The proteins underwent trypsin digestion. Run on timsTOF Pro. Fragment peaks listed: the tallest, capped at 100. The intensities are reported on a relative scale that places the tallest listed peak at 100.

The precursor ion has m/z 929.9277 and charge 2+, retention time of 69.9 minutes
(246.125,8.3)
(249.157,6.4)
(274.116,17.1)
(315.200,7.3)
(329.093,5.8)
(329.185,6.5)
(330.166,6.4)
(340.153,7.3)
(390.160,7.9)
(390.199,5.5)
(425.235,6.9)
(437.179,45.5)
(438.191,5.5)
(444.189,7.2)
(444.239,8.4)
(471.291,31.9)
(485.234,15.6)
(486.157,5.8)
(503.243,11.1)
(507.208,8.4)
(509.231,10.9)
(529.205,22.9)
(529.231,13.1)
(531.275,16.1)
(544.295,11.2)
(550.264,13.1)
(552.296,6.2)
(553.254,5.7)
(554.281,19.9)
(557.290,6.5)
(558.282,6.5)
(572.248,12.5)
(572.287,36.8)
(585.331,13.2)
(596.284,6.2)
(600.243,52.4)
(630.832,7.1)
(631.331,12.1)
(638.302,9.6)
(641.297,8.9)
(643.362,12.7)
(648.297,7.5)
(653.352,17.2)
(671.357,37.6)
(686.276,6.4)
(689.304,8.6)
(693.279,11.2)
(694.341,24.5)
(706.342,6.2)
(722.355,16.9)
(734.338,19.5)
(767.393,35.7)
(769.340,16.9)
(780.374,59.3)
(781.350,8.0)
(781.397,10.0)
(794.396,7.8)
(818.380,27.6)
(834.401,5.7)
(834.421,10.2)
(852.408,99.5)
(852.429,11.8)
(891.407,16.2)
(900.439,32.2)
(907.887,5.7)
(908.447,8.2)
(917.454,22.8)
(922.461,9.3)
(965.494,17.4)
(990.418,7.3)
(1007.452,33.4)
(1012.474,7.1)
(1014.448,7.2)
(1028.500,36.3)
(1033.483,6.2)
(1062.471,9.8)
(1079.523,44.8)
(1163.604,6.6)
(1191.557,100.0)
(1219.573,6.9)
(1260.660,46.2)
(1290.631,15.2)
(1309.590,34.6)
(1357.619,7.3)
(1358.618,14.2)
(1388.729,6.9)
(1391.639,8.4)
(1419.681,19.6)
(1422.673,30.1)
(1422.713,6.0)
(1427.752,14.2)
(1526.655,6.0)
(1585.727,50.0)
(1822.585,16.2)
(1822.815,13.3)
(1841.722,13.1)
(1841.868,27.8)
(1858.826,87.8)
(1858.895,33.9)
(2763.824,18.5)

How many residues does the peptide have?
16 residues.

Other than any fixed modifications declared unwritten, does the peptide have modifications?
Nope.

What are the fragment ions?
- 315.200: y(3) +PAK
- 444.239: y(4) +E
- 531.275: y(5) +S
- 694.341: y(6) +Y
- 852.408: y(8) +AS
- 965.494: y(9) +I
- 1079.523: y(10) +N
- 1309.590: y(12) +DD
- 1422.673: y(13) +L
- 1585.727: y(14) +Y
- 274.116: b(2) +SW
- 437.179: b(3) +Y
- 550.264: b(4) +L
- 1007.452: b(8)
- 834.401: y(8)-H2O
- 990.418: b(8)-NH3
- 1526.655: b(13)-H2O
- 246.125: a(2)
- 507.208: int. YLDD

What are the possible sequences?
{"SWYLDDNIASYSEPAK": 0.99}

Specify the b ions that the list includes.
b2, b3, b4 and b8.

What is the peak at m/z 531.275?
The peak at m/z 531.275 belongs to y(5), i.e. the last 5 residues (SEPAK), charge 1+.